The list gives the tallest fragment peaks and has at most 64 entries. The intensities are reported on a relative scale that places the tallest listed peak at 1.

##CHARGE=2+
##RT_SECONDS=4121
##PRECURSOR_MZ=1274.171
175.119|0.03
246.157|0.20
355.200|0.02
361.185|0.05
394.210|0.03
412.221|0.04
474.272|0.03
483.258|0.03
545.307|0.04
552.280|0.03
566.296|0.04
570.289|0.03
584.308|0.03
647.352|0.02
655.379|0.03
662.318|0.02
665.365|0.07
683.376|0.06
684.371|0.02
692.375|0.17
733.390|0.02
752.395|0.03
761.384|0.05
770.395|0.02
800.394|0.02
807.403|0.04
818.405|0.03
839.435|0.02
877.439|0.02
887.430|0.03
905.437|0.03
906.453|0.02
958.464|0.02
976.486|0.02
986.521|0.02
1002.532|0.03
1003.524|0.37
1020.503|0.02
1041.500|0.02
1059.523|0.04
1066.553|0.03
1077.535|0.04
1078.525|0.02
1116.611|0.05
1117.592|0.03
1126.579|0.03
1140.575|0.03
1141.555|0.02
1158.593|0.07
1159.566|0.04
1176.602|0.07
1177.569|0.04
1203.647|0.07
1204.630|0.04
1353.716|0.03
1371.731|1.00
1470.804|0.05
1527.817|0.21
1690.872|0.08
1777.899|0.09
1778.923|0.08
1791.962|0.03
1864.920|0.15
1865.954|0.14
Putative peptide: VTASGPGLSSYGVPASLPVDFAIDAR
Estimated confidence: 99%
Runners-up: nothing close
Mods: none
Formula: C114H179N29O37
Matched intensity: 72%
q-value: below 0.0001
From protein: Filamin-B (FLNB, O75369)
Position in protein: 1520-1545
Species: Homo sapiens
Observed mass: 2546.327 Da
Residues the ladder does not order: V1-G5, P6-G7, P14-A15, P18-V19
Labelled peaks:
175.119	y1
246.157	y2
361.185	y3
474.272	y4
545.307	y5
692.375	y6
807.403	y7
1003.524	y9
1116.611	y10
1203.647	y11
1371.731	y13
1470.804	y14
1527.817	y15
1690.872	y16
1777.899	y17
1066.553	y21++
570.289	b7
683.376	b8
770.395	b9
1020.503	b11
1077.535	b12
1176.602	b13
1353.716	y13-H2O
552.280	b7-H2O
665.365	b8-H2O
752.395	b9-H2O
839.435	b10-H2O
1059.523	b12-H2O
1158.593	b13-H2O
655.379	a8
355.200	int PGLS

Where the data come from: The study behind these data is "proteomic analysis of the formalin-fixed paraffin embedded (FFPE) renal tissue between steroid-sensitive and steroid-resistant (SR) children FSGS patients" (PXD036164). The biological source of the sample is Homo sapiens. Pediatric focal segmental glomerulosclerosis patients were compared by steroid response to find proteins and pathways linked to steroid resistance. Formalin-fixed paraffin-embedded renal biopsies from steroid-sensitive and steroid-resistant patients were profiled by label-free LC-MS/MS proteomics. The sample: material: kidney biopsy, formalin-fixed paraffin-embedded; clinical group: focal segmental glomerulosclerosis (children). Digestion enzyme: trypsin. These are HCD spectra acquired on Q Exactive HF.